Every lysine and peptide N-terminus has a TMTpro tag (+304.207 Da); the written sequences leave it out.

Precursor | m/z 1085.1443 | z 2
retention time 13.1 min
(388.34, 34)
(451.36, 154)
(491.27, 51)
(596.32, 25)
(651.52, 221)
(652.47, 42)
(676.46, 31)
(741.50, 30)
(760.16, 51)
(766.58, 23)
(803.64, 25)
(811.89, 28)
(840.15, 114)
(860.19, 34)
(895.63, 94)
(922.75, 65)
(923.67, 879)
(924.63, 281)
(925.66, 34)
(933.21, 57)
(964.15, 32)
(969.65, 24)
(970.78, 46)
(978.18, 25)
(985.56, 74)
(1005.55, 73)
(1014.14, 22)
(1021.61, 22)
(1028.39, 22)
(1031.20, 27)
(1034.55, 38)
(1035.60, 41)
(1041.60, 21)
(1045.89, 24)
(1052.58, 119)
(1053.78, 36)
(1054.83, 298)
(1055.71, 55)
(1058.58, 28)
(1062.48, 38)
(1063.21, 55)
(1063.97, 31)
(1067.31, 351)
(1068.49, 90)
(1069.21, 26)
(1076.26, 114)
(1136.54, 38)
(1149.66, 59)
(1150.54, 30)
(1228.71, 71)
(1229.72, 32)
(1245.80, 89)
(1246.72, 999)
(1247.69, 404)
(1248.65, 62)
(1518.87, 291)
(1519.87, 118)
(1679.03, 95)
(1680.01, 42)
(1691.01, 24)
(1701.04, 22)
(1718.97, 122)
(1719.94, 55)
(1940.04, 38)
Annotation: 451.36 [y1], 651.52 [y3], 766.58 [y4], 1052.58 [y7], 1149.66 [y8], 1246.72 [y9], 1679.03 [y10], 840.15 [y10(2+)], 491.27 [b1], 923.67 [b2], 1245.80 [b5], 1518.87 [b8], 1718.97 [b10], 1034.55 [y7-18], 1035.60 [y7-17], 1701.04 [b10-18], 895.63 [a2], 1691.01 [a10], 1076.26 [p-18(2+)], 652.47 [y3 iso1], 1053.78 [y7 iso1], 1150.54 [y8 iso1], 1247.69 [y9 iso1], 1519.87 [b8 iso1], 1680.01 [y10 iso1], 1719.94 [b10 iso1]
Likeliest peptide: WKPPQGTDSIK (prob. 99%)
PTMs: only the fixed ones
Formula: C81[13C]21H164N18[15N]6O26
Calculated mass: 2168.2775 Da
Precursor mass error: -1.6 ppm
Intensity explained: 65%
Bonds covered: 8 of 10
Source protein: Poly(U)-binding-splicing factor PUF60 (PUF60, Q9UHX1)
Location: 33-43
Organism: Homo sapiens
Order taken from the database: G6-T7, S9-I10

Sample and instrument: Sample origin: Homo sapiens. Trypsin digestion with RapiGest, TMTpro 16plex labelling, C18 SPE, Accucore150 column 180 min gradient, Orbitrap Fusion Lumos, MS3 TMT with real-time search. Conditions of this sample: strain: HEK293T; material: cultured cells; extract: AHA-labelled newly synthesized proteins, streptavidin enrichment. The digest was prepared with trypsin. Instrument = Orbitrap Fusion Lumos; fragmentation = CID. Low-resolution MS/MS; allow 0.5 m/z on fragment masses.